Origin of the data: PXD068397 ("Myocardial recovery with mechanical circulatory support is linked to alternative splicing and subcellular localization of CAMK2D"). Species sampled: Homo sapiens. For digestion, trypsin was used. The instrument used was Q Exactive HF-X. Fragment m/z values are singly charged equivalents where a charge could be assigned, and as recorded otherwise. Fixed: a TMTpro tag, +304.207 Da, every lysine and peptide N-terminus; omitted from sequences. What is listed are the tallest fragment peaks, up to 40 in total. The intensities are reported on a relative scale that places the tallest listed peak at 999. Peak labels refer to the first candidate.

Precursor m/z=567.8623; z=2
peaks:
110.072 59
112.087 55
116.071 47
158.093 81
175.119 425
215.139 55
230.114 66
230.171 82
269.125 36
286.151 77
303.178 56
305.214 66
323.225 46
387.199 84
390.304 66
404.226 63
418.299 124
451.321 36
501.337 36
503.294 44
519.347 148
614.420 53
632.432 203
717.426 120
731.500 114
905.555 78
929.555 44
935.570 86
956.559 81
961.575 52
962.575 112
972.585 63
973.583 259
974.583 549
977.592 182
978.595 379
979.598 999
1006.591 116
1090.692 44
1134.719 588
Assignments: imm. R-17 = 112.087; y1-17 = 158.093; y1 = 175.119; y2-17 = 286.151; y2 = 303.178; intact tag = 305.214; y3-17 = 387.199; a1 = 390.304; y3 = 404.226; b1 = 418.299; b2-18 = 501.337; y4 = 503.294; b2 = 519.347; b3-18 = 614.420; b3 = 632.432; y6 = 717.426; b4 = 731.500; prec = 1134.719
Candidates, best first:
  ITIVTQR: 99%
Modified residues: only the fixed ones
Formula: C44[13C]7H92N12[15N]2O14
Calculated mass: 1133.7093 Da
Share of listed intensity explained: 41%
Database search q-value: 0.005
Protein match: Titin (TTN, Q8WZ42)
Position in protein: 10312-10318
Taxon: Homo sapiens
Precursor neutral mass: 1133.710 Da